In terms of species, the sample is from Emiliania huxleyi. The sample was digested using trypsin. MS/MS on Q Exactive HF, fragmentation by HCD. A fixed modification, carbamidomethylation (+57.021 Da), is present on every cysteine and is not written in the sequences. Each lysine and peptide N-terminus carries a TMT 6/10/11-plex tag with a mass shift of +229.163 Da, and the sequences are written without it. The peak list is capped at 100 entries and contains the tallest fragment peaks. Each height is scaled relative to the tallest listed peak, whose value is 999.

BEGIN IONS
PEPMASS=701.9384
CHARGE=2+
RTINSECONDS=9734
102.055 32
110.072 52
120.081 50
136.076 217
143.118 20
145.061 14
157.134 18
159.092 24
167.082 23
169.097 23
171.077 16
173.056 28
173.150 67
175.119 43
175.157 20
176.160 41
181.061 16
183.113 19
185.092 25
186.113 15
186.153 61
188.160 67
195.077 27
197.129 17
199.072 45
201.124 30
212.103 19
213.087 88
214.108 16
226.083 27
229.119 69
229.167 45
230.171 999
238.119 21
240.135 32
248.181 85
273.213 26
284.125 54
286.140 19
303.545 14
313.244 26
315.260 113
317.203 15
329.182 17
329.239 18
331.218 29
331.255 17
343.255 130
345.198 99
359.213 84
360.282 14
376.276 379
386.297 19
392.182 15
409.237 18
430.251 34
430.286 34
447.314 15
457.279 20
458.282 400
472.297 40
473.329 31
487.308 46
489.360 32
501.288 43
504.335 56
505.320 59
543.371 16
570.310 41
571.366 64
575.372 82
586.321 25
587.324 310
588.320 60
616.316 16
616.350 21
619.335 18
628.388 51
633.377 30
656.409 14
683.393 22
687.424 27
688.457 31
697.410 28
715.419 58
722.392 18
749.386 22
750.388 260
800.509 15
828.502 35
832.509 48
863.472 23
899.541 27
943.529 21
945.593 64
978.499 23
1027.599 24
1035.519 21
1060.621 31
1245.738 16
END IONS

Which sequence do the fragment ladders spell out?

At charge 2+, a precursor m/z of 701.9384 gives a neutral mass of 1401.862 Da.

y ladder as read from the C-terminus, with water plus a proton (19.018) as the base:
y1 376.276: +357.258 = K(+229.16)
y2 504.335: +128.059 = Q
y3 575.372: +71.037 = A
y4 688.457: +113.085 = L/I
y6 832.509: +144.052 = a mass that would fit G + S
y7 945.593: +113.084 = L/I
y8 1060.621: +115.028 = D
From the last y ion to the whole peptide (MH+): 342.25 = L/I with the terminal +229.16

For the b series, read from the N-terminus and start from a proton (1.007):
b1 343.255: +342.248 = L/I with the terminal +229.16
b2 458.282: +115.027 = D
b3 571.366: +113.084 = L/I
b4 628.388: +57.022 = G
b5 715.419: +87.031 = S
b6 828.502: +113.083 = L/I
b7 899.541: +71.039 = A
b8 1027.599: +128.058 = Q
Remainder from the last b ion to MH+ minus water: 357.26 = K(+229.16)

So the match is IDLGSLAQK, and its mass works out to 1401.860 Da. Telling L from I takes more than these masses.

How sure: 99%
Fragment assignments: tag ion = 230.17, int. DLG = 286.14, a1 = 315.26, int. GSLA = 329.18, b1 = 343.26, y1 = 376.28, a2 = 430.29, b2 = 458.28, y2-NH3 = 487.31, y2 = 504.34, a3 = 543.37, b3 = 571.37, y3 = 575.37, b4 = 628.39, a5 = 687.42, y4 = 688.46, b5-H2O = 697.41, b5 = 715.42, a6 = 800.51, b6 = 828.50, y6 = 832.51, b7 = 899.54, y7 = 945.59, b8 = 1027.60, y8 = 1060.62